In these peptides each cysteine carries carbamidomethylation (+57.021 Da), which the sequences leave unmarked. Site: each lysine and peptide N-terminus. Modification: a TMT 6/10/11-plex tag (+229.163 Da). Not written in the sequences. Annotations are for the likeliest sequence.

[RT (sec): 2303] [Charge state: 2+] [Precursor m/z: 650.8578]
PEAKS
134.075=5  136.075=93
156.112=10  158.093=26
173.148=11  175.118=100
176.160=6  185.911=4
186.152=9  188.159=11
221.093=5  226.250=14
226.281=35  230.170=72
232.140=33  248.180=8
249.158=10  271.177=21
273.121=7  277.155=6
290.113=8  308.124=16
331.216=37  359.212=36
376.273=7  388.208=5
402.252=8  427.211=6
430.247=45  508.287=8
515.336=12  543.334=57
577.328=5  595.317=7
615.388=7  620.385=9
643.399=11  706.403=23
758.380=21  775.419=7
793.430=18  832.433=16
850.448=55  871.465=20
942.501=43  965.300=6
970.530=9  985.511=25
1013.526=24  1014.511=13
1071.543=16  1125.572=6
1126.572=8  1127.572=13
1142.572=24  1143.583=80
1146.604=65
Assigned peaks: 175.118 y1 +R, 508.287 y4 +GYI, 595.317 y5 +S, 758.380 y6 +Y, 871.465 y7 +I, 942.501 y8 +A, 359.212 b1 +E, 430.247 b2 +A, 543.334 b3 +I, 706.403 b4 +Y, 793.430 b5 +S, 850.448 b6 +G, 158.093 y1-NH3, 271.177 y2-NH3, 775.419 b5-H2O, 832.433 b6-H2O, 331.216 a1, 402.252 a2, 515.336 a3, 221.093 int(GY), 249.158 int(IY-CO), 277.155 int(IY), 290.113 int(YSG-H2O), 308.124 int(YSG), 136.075 immonium Y, 230.170 cleaved tag
Top candidate: EAIYSGYIR
P(correct): 99%
Also possible: -
Calculated mass: 1299.7026 Da
Cleavages seen: 7 of 8
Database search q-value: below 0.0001
Species: Homo sapiens
Observed mass: 1299.701 Da
Order not fixed by the main ion series: Y7-I8

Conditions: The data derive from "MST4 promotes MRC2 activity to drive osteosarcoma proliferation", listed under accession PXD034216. Material from Homo sapiens was analysed. Sample details: strain: SaOS-2; material: osteosarcoma cells; tmt mix: MST4 overexpression and empty vector control, three replicates each. Protease: trypsin. MS/MS on Orbitrap Fusion, fragmentation by HCD.